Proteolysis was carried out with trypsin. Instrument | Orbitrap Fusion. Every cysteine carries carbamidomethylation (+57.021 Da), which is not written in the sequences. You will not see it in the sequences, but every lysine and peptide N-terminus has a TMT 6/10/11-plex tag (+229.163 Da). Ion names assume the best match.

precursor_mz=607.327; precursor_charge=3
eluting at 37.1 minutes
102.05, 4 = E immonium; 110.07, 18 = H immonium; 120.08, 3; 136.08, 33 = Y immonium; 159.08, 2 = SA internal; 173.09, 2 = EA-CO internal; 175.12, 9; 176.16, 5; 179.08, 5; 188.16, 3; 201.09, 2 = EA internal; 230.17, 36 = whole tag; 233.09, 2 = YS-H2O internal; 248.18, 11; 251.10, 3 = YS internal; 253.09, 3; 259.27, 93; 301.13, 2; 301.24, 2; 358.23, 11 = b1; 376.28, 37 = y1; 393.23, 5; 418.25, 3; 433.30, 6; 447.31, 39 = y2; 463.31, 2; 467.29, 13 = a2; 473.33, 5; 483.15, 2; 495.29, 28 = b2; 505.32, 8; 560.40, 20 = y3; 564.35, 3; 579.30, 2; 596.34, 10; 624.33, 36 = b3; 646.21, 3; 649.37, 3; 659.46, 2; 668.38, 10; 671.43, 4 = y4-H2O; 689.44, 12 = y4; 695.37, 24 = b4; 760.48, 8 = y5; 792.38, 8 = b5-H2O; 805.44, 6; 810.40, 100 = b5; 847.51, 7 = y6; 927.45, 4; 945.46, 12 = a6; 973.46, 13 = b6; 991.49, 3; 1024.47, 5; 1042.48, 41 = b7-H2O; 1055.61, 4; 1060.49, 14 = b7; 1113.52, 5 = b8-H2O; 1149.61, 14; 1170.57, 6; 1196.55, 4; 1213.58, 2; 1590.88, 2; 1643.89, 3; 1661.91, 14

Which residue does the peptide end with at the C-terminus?
K, that is, lysine.

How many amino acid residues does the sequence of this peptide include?
Number of residues: 12.

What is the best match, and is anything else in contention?
QHEADYSAELAK
Confidence: firm, 99%

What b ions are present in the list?
b1, b2, b3, b4, b5, b6 and b7.